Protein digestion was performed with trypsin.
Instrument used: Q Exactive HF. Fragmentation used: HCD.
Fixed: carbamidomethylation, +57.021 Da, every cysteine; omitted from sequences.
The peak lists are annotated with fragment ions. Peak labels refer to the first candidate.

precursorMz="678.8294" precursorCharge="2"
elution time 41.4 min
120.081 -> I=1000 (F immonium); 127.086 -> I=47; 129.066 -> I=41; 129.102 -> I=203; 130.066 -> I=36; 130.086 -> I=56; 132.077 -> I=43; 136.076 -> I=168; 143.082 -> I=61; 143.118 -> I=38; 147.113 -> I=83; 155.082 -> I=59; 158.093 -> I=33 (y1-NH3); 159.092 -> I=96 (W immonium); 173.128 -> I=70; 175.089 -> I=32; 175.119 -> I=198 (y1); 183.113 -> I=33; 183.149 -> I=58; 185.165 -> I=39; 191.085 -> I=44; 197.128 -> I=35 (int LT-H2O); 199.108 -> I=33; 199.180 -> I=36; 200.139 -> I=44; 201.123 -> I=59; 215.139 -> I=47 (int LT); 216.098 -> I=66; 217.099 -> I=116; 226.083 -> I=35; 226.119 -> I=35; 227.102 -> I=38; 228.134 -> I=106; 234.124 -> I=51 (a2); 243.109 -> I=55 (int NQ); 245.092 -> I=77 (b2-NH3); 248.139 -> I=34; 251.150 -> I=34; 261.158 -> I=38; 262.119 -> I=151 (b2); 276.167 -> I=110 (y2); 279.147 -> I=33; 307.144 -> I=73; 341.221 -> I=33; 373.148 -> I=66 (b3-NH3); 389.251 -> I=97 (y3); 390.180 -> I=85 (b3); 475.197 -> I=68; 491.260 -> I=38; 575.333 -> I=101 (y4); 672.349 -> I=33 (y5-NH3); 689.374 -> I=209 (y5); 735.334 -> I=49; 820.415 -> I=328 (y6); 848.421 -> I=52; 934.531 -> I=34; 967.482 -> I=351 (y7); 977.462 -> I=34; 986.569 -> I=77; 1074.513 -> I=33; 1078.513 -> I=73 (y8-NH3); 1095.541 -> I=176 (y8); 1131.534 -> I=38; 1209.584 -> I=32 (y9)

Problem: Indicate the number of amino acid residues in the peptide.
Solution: Number of residues: 10.

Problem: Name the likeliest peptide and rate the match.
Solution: FNQFMNWLTR (secure)

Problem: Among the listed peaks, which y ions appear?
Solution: y1, y2, y3, y4, y5, y6, y7, y8 and y9.